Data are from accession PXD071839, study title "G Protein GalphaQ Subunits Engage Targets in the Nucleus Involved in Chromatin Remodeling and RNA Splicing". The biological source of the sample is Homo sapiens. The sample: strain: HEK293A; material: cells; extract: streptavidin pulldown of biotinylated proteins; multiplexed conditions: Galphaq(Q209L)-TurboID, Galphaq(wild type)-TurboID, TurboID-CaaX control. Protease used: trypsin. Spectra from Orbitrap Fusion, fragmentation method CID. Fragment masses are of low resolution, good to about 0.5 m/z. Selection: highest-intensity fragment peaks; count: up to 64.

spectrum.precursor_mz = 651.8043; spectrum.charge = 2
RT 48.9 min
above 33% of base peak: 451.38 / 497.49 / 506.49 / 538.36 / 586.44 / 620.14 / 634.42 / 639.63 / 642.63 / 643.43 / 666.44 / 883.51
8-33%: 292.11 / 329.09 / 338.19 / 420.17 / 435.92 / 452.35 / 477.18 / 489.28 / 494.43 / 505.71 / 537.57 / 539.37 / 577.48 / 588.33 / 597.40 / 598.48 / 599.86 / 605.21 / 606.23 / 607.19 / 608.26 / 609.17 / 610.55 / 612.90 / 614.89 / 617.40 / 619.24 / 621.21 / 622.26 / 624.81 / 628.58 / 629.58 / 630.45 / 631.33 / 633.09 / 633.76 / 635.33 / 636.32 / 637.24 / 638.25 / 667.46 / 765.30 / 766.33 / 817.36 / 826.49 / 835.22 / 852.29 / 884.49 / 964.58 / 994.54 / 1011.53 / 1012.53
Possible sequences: {"MC[Carbamidomethyl]QGC[Carbamidomethyl]QSK[TMTpro]": "confident"}
Mods: carbamidomethylation on C2, carbamidomethylation on C5 and a TMTpro tag on K8 | Elemental formula: C44[13C]7H88N14[15N]2O17S3 | Taxon: Homo sapiens
Matched peaks: 292.11 (b(2)), 420.17 (b(3)), 451.38 (y(1)), 452.35 (y(1)+i), 477.18 (b(4)), 506.49 (y(6)²⁺), 538.36 (y(2)), 539.37 (y(2)+i), 586.44 (y(7)²⁺), 619.24 (b(5)-H2O), 637.24 (b(5)), 642.63 (prec-H2O²⁺), 666.44 (y(3)), 667.46 (y(3)+i), 765.30 (b(6)), 766.33 (b(6)+i), 826.49 (y(4)), 852.29 (b(7)), 883.51 (y(5)), 884.49 (y(5)+i), 994.54 (y(6)-NH3), 1011.53 (y(6)), 1012.53 (y(6)+i)